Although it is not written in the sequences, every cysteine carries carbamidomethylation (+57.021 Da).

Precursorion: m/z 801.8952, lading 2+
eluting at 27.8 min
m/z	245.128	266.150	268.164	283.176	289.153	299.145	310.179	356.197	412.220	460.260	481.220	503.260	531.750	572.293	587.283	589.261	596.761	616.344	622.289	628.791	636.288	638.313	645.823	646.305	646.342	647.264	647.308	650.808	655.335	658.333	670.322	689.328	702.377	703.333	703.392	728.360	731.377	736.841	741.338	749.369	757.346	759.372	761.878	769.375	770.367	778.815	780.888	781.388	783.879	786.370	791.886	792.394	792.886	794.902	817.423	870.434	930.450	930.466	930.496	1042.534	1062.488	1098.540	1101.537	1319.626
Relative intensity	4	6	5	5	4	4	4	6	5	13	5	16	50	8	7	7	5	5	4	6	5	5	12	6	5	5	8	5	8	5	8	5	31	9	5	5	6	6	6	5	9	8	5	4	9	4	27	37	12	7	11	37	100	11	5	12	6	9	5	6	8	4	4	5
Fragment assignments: {"460.260": "y3", "531.750": "y8(2+)", "589.261": "y9(2+)", "638.313": "b6-NH3", "655.335": "b6", "702.377": "y5", "786.370": "b7", "792.886": "p-H2O(2+)", "817.423": "y6", "930.450": "y7-H2O", "1062.488": "y8"}
Call: AQLLDNMDLERER
Probability: 0.99
Next best: none
Modifications: none
Share of listed intensity explained: 36%
Cleavages seen: 6 of 12
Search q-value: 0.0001
Neutral mass: 1601.776 Da
Order not fixed by the main ion series: A1-L4, L9-E10, R11-R13

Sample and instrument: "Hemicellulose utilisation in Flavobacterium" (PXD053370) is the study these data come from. The analysed material came from Flavobacterium sp. F52. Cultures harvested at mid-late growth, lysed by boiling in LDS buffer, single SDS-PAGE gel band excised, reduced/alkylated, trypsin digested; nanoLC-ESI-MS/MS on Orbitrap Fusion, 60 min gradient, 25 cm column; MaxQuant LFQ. Sample details: strain: DSM2064 (UW101); material: whole cells; medium: minimal A medium with glucose. Digestion of the proteins employed trypsin. Spectrometer: Orbitrap Fusion.